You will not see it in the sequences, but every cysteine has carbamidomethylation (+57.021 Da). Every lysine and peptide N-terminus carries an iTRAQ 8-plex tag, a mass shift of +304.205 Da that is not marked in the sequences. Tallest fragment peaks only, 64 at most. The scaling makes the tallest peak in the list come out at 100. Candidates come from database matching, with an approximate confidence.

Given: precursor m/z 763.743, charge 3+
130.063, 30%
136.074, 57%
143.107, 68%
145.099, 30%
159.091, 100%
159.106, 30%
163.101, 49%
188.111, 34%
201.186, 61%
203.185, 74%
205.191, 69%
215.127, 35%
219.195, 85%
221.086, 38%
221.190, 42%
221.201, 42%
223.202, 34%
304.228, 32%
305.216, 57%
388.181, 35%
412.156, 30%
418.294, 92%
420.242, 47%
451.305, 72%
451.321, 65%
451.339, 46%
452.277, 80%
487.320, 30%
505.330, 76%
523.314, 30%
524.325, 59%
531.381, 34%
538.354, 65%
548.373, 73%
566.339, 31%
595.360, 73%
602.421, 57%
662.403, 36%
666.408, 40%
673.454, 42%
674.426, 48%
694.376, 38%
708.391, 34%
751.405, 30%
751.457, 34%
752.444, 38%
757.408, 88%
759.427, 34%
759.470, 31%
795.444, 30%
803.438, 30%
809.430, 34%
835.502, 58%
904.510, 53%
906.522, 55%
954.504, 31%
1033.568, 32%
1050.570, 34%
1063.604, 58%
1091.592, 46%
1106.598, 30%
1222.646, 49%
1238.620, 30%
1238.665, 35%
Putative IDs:
1) LIAAYCNVGDIEGASK | 0.99
Mods: only the fixed ones
Formula: C86[13C]14H165N25[15N]2O31S
Intensity explained: 16%
Backbone bonds with an ion: 8 of 15
Species: Felis catus
Precursor neutral mass: 2288.207 Da
Residues the ladder does not order: Y5-I11, G13-A14
Peak identities: imm. Y = 136.074, b1 = 418.294, y1 = 451.321, b2 = 531.381, y2 = 538.354, b3 = 602.421, y4 = 666.408, b4 = 673.454, y5 = 795.444

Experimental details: Species sampled: Felis catus. Proteolysis was carried out with trypsin. Mass spectrometer used: TripleTOF 5600.